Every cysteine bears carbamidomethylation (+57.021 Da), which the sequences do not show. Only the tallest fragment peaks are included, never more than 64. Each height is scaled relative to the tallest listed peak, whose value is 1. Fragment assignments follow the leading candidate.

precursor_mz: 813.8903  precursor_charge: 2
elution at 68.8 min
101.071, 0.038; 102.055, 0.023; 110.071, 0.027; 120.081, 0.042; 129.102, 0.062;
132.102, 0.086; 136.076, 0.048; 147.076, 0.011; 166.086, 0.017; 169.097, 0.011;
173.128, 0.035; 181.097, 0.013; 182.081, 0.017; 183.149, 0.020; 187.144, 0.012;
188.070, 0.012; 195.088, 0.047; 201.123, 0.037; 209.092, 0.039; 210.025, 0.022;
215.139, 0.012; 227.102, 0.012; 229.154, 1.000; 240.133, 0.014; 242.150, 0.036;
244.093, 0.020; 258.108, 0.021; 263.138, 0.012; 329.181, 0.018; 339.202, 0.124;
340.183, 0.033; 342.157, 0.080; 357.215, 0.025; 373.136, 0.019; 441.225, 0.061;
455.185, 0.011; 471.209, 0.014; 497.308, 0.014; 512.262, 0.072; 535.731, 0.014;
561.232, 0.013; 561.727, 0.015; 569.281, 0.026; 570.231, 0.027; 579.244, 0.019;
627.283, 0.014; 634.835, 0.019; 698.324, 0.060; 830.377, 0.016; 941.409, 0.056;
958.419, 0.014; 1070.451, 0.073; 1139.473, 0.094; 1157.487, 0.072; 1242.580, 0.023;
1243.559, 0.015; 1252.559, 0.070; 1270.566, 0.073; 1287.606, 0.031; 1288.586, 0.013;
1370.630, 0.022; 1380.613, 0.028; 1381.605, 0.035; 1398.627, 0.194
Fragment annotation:
mz,ion
132.102,y1 +L
229.154,y2 +P
357.215,y3 +Q
195.088,b2 +GH
342.157,b3 +F
441.225,b4 +V
512.262,b5 +A
569.281,b6 +G
698.324,b7 +E
941.409,b9 +DQ
471.209,b9^2+
1070.451,b10 +E
535.731,b10^2+
1157.487,b11 +S
579.244,b11^2+
1270.566,b12 +I
1398.627,b13 +Q
339.202,y3-H2O
340.183,y3-NH3
1139.473,b11-H2O
1252.559,b12-H2O
1380.613,b13-H2O
1381.605,b13-NH3
1242.580,a12
1370.630,a13
173.128,SI-CO internal
201.123,SI internal
242.150,IQ internal
244.093,DQ internal
258.108,QE internal
329.181,SIQ internal
373.136,EDQ internal
101.071,imm. Q
102.055,imm. E
110.071,imm. H
120.081,imm. F
Possible identities:
* GHFVAGEDQESIQPL: very high, 99%
Formula: C71H107N19O25 | Precursor error: -1.5 ppm | Matched intensity: 83% | Taxon: Homo sapiens | Measured neutral mass: 1625.766 Da | Order not shown by the fragments: G1-H2, D8-Q9

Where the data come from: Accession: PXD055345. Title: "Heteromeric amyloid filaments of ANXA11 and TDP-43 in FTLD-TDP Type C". The sample was prepared from Homo sapiens. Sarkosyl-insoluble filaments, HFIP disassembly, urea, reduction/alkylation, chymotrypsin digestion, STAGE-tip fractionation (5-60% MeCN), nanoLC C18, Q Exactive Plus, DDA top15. Sample details: material: prefrontal cortex, sarkosyl-insoluble filament extract; clinical group: FTLD-TDP type C; extract: sarkosyl-insoluble, chymotrypsin digest; fraction: 1. Protease used: chymotrypsin. The instrument was Q Exactive Plus, and the fragmentation method was HCD.